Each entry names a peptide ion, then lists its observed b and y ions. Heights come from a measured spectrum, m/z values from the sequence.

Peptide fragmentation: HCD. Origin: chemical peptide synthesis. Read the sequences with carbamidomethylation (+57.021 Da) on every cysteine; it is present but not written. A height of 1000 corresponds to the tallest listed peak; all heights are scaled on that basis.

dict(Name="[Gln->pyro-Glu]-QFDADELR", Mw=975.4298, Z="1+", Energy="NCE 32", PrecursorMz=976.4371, data=[
    (603.310, 1000, "y(5)"),
    (417.246, 990, "y(3)"),
    (175.119, 490, "y(1)"),
    (288.203, 320, "y(2)"),
    (560.199, 280, "b(5)"),
    (689.241, 200, "b(6)"),
    (445.172, 140, "b(4)"),
    (374.135, 80, "b(3)"),
    (532.273, 70, "y(4)"),
    (718.337, 50, "y(6)"),
    (802.325, 30, "b(7)")
])

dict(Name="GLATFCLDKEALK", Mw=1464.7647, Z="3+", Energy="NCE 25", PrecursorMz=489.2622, data=[
    (648.337, 1000, "y(11)++"),
    (612.818, 250, "y(10)++"),
    (171.113, 130, "b(2)"),
    (562.294, 130, "y(9)++"),
    (147.113, 30, "y(1)"),
    (242.150, 30, "b(3)"),
    (488.760, 30, "y(8)++"),
    (976.513, 30, "y(8)"),
    (588.372, 20, "y(5)"),
    (703.398, 20, "y(6)"),
    (816.483, 20, "y(7)"),
    (331.234, 10, "y(3)"),
    (1123.582, 10, "y(9)")
])

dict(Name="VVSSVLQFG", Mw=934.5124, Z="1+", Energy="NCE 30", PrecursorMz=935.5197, data=[
    (373.208, 1000, "b(4)"),
    (472.277, 780, "b(5)"),
    (199.144, 700, "b(2)"),
    (286.176, 360, "b(3)"),
    (585.361, 320, "b(6)"),
    (351.166, 300, "y(3)"),
    (860.488, 200, "b(8)"),
    (713.419, 160, "b(7)"),
    (223.108, 120, "y(2)"),
    (464.250, 100, "y(4)")
])

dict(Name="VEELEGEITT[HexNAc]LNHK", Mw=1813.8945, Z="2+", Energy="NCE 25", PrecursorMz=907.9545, data=[
    (358.161, 1000, "b(3)"),
    (1215.622, 830, "y(9)"),
    (600.288, 590, "b(5)"),
    (229.118, 570, "b(2)"),
    (471.245, 480, "b(4)"),
    (1344.664, 460, "y(10)"),
    (916.473, 410, "y(6)"),
    (398.215, 370, "y(3)"),
    (786.352, 360, "b(7)"),
    (899.436, 360, "b(8)"),
    (1029.557, 240, "y(7)"),
    (511.299, 180, "y(4)"),
    (284.172, 100, "y(2)"),
    (793.899, 90, "y(12)++"),
    (1000.483, 90, "b(9)"),
    (657.309, 80, "b(6)"),
    (815.426, 80, "y(5)"),
    (147.113, 70, "y(1)"),
    (608.314, 70, "y(9)++"),
    (1158.600, 70, "y(8)"),
    (729.378, 60, "y(11)++"),
    (1457.748, 60, "y(11)")
])